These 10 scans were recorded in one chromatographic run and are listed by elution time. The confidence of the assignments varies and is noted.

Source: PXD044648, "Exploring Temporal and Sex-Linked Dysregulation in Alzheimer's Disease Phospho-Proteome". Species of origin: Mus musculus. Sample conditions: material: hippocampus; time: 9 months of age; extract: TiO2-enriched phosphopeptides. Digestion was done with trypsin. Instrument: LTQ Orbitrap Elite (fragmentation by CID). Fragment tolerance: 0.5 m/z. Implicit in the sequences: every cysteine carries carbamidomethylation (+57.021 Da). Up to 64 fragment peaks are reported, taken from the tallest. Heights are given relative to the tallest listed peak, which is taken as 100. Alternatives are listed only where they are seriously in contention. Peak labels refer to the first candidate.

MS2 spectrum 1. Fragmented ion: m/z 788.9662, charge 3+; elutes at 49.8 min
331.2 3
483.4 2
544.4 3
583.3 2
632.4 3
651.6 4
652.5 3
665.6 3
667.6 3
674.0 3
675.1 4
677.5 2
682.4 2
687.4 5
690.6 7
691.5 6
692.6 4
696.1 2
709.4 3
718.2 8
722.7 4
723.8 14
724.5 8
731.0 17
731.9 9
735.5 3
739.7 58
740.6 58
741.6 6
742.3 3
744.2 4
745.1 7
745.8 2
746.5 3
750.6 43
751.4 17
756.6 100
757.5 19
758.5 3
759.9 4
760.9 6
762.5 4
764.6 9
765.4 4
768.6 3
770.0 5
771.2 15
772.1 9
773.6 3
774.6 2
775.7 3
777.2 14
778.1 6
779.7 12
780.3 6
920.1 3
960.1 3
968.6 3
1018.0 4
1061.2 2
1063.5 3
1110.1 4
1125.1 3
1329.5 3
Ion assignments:
| m/z | ion |
|---|---|
| 544.4 | y6 |
| 1063.5 | y11 |
| 632.4 | y13²⁺ |
| 709.4 | b7 |
| 687.4 | b13²⁺ |
| 771.2 | b14²⁺ |
| 1018.0 | b20²⁺ |
| 1110.1 | b22²⁺ |
| 483.4 | y11-H3PO4²⁺ |
| 779.7 | y16-H3PO4²⁺ |
| 1061.2 | b22-H3PO4²⁺ |
| 756.6 | parent-H3PO4³⁺ |
Proposed peptide: NHPGSDTS[Phospho]PEAEAS[Phospho]S[Phospho]GGGGVALK (more likely than not)
Precursor neutral mass: 2363.877 Da

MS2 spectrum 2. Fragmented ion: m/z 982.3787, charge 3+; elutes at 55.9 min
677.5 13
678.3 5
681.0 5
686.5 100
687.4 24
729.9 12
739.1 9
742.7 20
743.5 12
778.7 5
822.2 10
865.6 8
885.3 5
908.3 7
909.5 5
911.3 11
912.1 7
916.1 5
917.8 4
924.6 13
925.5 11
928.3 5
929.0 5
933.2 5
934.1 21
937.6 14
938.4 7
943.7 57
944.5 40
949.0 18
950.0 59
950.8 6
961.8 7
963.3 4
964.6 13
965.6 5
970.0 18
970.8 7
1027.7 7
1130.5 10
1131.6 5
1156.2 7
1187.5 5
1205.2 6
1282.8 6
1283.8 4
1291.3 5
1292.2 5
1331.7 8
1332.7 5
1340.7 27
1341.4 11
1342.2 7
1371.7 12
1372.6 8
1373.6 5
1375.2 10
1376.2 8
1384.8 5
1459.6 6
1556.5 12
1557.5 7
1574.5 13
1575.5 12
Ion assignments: no assignments
Proposed peptide: unidentified
Precursor neutral mass: 2944.114 Da

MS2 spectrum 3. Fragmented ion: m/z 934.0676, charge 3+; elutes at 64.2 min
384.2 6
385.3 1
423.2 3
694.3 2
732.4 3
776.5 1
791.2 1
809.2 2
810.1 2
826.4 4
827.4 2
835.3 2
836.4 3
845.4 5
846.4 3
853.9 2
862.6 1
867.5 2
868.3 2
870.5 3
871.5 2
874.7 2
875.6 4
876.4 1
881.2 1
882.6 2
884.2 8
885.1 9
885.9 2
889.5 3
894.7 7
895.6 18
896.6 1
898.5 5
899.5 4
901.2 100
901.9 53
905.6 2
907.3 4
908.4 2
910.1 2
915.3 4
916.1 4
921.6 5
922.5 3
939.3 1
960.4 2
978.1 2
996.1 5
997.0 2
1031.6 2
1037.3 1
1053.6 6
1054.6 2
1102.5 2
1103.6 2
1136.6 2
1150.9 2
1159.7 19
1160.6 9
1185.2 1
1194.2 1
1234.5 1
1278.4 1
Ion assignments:
| m/z | ion |
|---|---|
| 732.4 | y6 |
| 845.4 | y7 |
| 423.2 | y7²⁺ |
| 996.1 | y18²⁺ |
| 1053.6 | y19²⁺ |
| 1159.7 | y21²⁺ |
| 694.3 | b6 |
| 384.2 | b4-H3PO4 |
| 826.4 | b8-H3PO4 |
| 907.3 | b8-NH3 |
| 885.1 | b16²⁺ or b24³⁺ |
| 901.2 | parent-H3PO4³⁺ |
| 385.3 | b4-H3PO4 iso1 |
| 827.4 | b8-H3PO4 iso1 |
| 846.4 | y7 iso1 |
| 908.4 | b8-NH3 iso1 |
Proposed peptide: RSAS[Phospho]PDDDLGSSNWEAADLGNEERK isolated at M+1 (highly likely); or RS[Phospho]ASPDDDLGSSNWEAADLGNEERK isolated at M+1 (less likely)
Positional isomers that this scan does not fully resolve.
Monoisotopic mass: 2798.1781 Da; Precursor neutral mass: 2799.181 Da (M+1 peak)

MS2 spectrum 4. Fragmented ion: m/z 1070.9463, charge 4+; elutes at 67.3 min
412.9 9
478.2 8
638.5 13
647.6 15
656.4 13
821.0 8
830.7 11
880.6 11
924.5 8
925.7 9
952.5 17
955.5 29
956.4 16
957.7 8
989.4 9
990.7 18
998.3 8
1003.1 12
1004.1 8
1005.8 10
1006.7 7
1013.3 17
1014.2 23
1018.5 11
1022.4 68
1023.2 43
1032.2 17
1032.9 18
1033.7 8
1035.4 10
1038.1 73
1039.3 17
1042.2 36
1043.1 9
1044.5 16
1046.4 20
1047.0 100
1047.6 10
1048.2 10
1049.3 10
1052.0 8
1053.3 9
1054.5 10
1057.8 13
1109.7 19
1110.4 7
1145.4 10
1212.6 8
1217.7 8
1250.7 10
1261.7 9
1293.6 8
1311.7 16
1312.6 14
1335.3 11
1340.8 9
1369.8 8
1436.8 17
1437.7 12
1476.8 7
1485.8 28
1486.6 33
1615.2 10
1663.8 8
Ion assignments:
| m/z | ion |
|---|---|
| 1261.7 | y22²⁺ |
| 1485.8 | y26²⁺ |
| 1615.2 | y29²⁺ |
| 1663.8 | y30²⁺ |
| 1109.7 | y30³⁺ |
| 955.5 | b9 |
| 478.2 | b9²⁺ |
| 1311.7 | b13 |
| 656.4 | b13²⁺ |
| 880.6 | b17²⁺ |
| 952.5 | b19²⁺ |
| 1003.1 | b20²⁺ |
| 1369.8 | b38³⁺ |
| 1212.6 | y22-H3PO4²⁺ |
| 1476.8 | y26-H2O²⁺ |
| 1293.6 | b13-H2O |
| 821.0 | b16-H2O²⁺ |
| 1436.8 | y26-H3PO4²⁺ or y25²⁺ |
| 956.4 | b9 iso1 |
| 1312.6 | b13 iso1 |
Proposed peptide: SRGEHSSTLPASTPSYTSGTS[Phospho]PTSLSSLEEDSDS[Phospho]S[Phospho]PSRR (less likely); or SRGEHSSTLPASTPSYTSGTS[Phospho]PTSLSSLEEDS[Phospho]DSS[Phospho]PSRR (less likely); or SRGEHSSTLPASTPSYTSGTSPTS[Phospho]LSSLEEDSDS[Phospho]S[Phospho]PSRR (less likely); or SRGEHSSTLPASTPSYTSGTSPTS[Phospho]LSSLEEDS[Phospho]DSS[Phospho]PSRR (less likely)
Positional isomers that this scan does not fully resolve.
Precursor neutral mass: 4279.756 Da

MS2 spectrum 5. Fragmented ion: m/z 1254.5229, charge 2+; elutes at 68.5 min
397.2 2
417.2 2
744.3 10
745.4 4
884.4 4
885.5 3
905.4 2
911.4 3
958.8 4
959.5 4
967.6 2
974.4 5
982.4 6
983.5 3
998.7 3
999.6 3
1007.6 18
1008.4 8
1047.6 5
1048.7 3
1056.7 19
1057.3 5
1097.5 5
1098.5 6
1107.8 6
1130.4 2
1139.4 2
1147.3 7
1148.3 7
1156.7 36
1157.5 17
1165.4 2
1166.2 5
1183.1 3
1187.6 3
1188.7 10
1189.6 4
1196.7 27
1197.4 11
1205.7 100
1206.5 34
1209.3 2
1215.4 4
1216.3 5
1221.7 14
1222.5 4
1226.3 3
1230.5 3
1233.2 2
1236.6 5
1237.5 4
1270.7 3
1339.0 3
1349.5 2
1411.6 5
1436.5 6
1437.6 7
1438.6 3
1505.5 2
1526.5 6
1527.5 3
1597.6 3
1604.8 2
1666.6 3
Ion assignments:
| m/z | ion |
|---|---|
| 417.2 | y3 |
| 744.3 | y6 |
| 911.4 | y7 |
| 982.4 | y8 |
| 1097.5 | y9 |
| 1226.3 | y10 |
| 1436.5 | y12 |
| 1056.7 | y18²⁺ |
| 397.2 | b3 |
| 905.4 | b8 |
| 1411.6 | b12 |
| 1526.5 | b13 |
| 1597.6 | b14 |
| 884.4 | y8-H3PO4 |
| 1209.3 | y10-NH3 |
| 1505.5 | y13-H3PO4 |
| 974.4 | b9-H3PO4 |
| 1666.6 | b15-H3PO4 |
| 1007.6 | y18-H3PO4²⁺ or y17²⁺ |
| 1205.7 | parent-H3PO4²⁺ |
| 745.4 | y6 iso1 |
| 885.5 | y8-H3PO4 iso1 |
| 983.5 | y8 iso1 |
| 1527.5 | b13 iso1 |
Proposed peptide: SKT[Phospho]PPSNLS[Phospho]PIEDAS[Phospho]PTEELR (about even); or S[Phospho]KTPPSNLS[Phospho]PIEDAS[Phospho]PTEELR (less likely)
Positional isomers that this scan does not fully resolve.
Precursor neutral mass: 2507.031 Da

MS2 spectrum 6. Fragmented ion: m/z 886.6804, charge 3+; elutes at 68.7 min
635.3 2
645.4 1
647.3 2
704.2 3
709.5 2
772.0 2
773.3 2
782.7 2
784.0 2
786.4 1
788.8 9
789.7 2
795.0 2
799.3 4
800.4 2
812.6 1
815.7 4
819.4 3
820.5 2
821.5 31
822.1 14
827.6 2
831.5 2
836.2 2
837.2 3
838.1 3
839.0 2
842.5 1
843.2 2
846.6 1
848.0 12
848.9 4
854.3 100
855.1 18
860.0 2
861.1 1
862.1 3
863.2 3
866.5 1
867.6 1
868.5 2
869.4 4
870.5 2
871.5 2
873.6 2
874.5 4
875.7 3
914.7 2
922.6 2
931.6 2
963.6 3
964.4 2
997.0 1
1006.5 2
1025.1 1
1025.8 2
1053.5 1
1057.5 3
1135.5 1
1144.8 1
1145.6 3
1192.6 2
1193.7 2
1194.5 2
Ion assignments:
| m/z | ion |
|---|---|
| 647.3 | y6 |
| 819.4 | y8 |
| 709.5 | y14²⁺ |
| 963.6 | y18²⁺ |
| 635.3 | b5-H3PO4 |
| 821.5 | b14-H3PO4²⁺ |
| 1057.5 | b19-H3PO4²⁺ |
| 854.3 | parent-H3PO4³⁺ |
Proposed peptide: RDS[Phospho]LT[Phospho]S[Phospho]PEDELGAEVGDEAGDKK (about even)
Precursor neutral mass: 2657.019 Da

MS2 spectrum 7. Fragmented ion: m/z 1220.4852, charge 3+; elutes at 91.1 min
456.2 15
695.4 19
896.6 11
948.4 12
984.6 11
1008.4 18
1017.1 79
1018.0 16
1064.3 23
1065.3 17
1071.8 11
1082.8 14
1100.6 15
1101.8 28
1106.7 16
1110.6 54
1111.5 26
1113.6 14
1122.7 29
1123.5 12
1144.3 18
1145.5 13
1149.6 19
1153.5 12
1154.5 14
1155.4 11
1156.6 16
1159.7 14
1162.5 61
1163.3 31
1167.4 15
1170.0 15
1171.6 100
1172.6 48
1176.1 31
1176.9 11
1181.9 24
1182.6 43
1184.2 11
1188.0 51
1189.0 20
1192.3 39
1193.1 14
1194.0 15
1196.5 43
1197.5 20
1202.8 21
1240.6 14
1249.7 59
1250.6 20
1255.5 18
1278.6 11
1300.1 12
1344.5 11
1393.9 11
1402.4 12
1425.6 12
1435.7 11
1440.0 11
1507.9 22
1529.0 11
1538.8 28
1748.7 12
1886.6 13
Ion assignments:
| m/z | ion |
|---|---|
| 695.4 | y6 |
| 1122.7 | y9 |
| 1240.6 | b22²⁺ |
| 456.2 | b4-NH3 |
| 984.6 | b9-H3PO4 |
| 1748.7 | b17-H3PO4 |
| 1182.6 | y22-H3PO4²⁺ or b21²⁺ |
| 1123.5 | y9 iso1 |
Proposed peptide: QQESDDS[Phospho]LVDYGEGGEGQFNEDGS[Phospho]FIGQYTVK isolated at M+1 (about even); or QQES[Phospho]DDSLVDYGEGGEGQFNEDGS[Phospho]FIGQYTVK isolated at M+1 (less likely); or QQESDDS[Phospho]LVDYGEGGEGQFNEDGSFIGQYT[Phospho]VK isolated at M+1 (less likely)
Positional isomers that this scan does not fully resolve.
Precursor neutral mass: 3658.434 Da (M+1 peak)

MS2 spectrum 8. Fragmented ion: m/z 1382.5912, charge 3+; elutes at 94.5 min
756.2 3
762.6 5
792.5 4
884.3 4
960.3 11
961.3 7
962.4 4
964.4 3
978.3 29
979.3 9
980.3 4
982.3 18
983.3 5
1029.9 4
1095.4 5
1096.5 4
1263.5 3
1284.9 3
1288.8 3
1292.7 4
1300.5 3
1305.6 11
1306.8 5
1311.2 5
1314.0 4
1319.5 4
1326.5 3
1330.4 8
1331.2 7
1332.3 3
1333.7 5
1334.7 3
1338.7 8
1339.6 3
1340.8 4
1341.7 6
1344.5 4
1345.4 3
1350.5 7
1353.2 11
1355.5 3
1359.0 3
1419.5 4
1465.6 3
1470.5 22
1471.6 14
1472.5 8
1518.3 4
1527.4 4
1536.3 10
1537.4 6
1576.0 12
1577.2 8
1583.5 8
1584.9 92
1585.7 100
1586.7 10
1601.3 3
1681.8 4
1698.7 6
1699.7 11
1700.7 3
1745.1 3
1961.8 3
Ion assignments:
| m/z | ion |
|---|---|
| 756.2 | y6 |
| 982.3 | y8 |
| 1095.4 | y9 |
| 1470.5 | y12 |
| 1583.5 | y13 |
| 1305.6 | y22²⁺ |
| 1536.3 | y26²⁺ |
| 1584.9 | y27²⁺ |
| 978.3 | b9 |
| 1350.5 | b12 |
| 1465.6 | b13 |
| 1338.7 | b24²⁺ |
| 884.3 | y8-H3PO4 |
| 1355.5 | y11-H2O |
| 1585.7 | y28-H3PO4²⁺ |
| 960.3 | b9-H2O |
| 1576.0 | y27-NH3²⁺ or y27-H2O²⁺ |
| 961.3 | b9-H2O iso1 |
| 979.3 | b9 iso1 |
| 983.3 | y8 iso1 |
| 1096.5 | y9 iso1 |
| 1471.6 | y12 iso1 |
Proposed peptide: SESGEEM[Oxidation]LVPFQDAPVEVEENTELPDYLPEDES[Phospho]PTK (more likely than not); or SESGEEM[Oxidation]LVPFQDAPVEVEENTELPDYLPEDESPT[Phospho]K (less likely)
Positional isomers that this scan does not fully resolve.
Precursor neutral mass: 4144.752 Da

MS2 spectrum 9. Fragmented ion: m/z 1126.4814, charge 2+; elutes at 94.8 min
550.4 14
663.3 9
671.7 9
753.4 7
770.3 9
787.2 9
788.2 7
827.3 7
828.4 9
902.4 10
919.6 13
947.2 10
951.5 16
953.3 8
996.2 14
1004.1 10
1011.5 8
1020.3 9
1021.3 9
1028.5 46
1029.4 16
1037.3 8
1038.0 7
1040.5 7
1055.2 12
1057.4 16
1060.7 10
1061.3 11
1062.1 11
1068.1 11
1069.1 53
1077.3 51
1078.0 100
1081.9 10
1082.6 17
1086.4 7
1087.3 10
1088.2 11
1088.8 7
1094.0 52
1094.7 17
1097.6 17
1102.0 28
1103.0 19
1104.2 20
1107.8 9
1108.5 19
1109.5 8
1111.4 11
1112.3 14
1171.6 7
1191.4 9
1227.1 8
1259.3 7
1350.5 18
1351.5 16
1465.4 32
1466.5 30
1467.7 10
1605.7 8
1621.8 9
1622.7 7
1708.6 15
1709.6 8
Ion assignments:
| m/z | ion |
|---|---|
| 550.4 | y4 |
| 663.3 | y5 |
| 1350.5 | y11 |
| 1465.4 | y12 |
| 1621.8 | y14 |
| 1708.6 | y15 |
| 1004.1 | y18²⁺ |
| 1069.1 | y19²⁺ |
| 787.2 | b8 |
| 902.4 | b9 |
| 1011.5 | y8-H2O |
| 919.6 | y17-H3PO4²⁺ |
| 770.3 | b8-NH3 |
| 1028.5 | y9-H3PO4 or b11-H3PO4 |
| 1108.5 | y9-H2O or b11-H2O |
| 1077.3 | parent-H3PO4²⁺ |
| 1622.7 | y14 iso1 |
| 1709.6 | y15 iso1 |
Proposed peptide: NMANLSGVN[Deamidated]GS[Phospho]PQS[Phospho]ALDFIR (highly likely)
Monoisotopic mass: 2250.9382 Da; Precursor error: +4.5 ppm; Precursor neutral mass: 2250.948 Da

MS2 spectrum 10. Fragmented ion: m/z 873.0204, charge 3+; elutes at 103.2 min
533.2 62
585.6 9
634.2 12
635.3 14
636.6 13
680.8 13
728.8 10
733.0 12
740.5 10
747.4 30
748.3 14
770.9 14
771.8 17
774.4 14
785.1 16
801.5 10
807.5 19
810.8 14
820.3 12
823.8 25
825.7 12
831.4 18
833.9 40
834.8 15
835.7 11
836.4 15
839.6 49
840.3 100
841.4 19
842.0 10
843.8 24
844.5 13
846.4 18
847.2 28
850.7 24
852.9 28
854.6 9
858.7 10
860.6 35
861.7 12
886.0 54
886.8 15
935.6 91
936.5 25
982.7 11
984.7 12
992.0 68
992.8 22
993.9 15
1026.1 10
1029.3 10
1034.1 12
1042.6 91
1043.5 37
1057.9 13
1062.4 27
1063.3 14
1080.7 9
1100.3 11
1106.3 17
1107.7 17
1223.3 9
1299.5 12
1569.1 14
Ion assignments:
| m/z | ion |
|---|---|
| 533.2 | y5 |
| 634.2 | y6 |
| 747.4 | y7 |
| 846.4 | y8 |
| 850.7 | b14²⁺ |
| 886.0 | b15²⁺ |
| 935.6 | b16²⁺ |
| 992.0 | b17²⁺ |
| 1042.6 | b18²⁺ |
| 1106.3 | b20²⁺ |
| 858.7 | y17-H3PO4²⁺ |
| 801.5 | b14-H3PO4²⁺ |
| 785.1 | b6-H2O or b13²⁺ |
| 840.3 | parent-H3PO4³⁺ |
| 748.3 | y7 iso1 |
Proposed peptide: YVEDT[Phospho]DGSS[Phospho]PEDLMAVLTGAEEK isolated at M+1 (about even); or YVEDTDGS[Phospho]S[Phospho]PEDLMAVLTGAEEK isolated at M+1 (less likely); or YVEDT[Phospho]DGS[Phospho]SPEDLMAVLTGAEEK isolated at M+1 (less likely)
Positional isomers that this scan does not fully resolve.
Precursor neutral mass: 2616.039 Da (M+1 peak)